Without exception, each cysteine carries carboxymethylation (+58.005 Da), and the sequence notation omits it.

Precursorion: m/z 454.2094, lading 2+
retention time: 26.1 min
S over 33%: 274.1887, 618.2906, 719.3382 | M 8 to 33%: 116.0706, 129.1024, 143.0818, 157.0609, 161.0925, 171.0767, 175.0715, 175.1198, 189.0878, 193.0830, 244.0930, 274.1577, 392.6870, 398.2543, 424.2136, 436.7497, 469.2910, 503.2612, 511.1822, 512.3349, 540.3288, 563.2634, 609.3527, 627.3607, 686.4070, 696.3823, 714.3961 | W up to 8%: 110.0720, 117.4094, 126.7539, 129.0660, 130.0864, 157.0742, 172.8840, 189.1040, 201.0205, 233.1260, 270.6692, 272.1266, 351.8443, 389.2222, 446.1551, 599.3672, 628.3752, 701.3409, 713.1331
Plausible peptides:
- STTDNDVR	99%
Calculated mass: 906.4043 Da; Precursor error: -0.0 ppm; Share of listed intensity explained: 43%; Bonds covered: 6 of 7; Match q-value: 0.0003; Source protein: Ankycorbin (RAI14, Q9P0K7); Position in protein: 423-430; Taxon: Homo sapiens; Residues whose order the peaks leave open: S1-T2
Explained peaks:
mz,ion
274.19,y2
719.34,y6
618.29,y5
503.26,y4
161.09,a2
189.09,b2
175.12,y1
171.08,b2-H2O
446.16,internal TDND
389.22,y3
272.13,b3-H2O
Apparently also in the isolation window: RAAVAASSSS, charge 2, m/z 453.74; its peaks: y2 193.08, b4 398.25, b5 469.29, b6 540.33, b7 627.36, b8 714.40

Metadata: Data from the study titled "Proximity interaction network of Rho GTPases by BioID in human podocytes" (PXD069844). The sample was sourced from Homo sapiens. Sample details: material: immortalized podocytes, streptavidin pulldown; treatment: BioID bait Rac1; genotype: wild type. For digestion, trypsin was used. Instrument for these spectra: Orbitrap Fusion.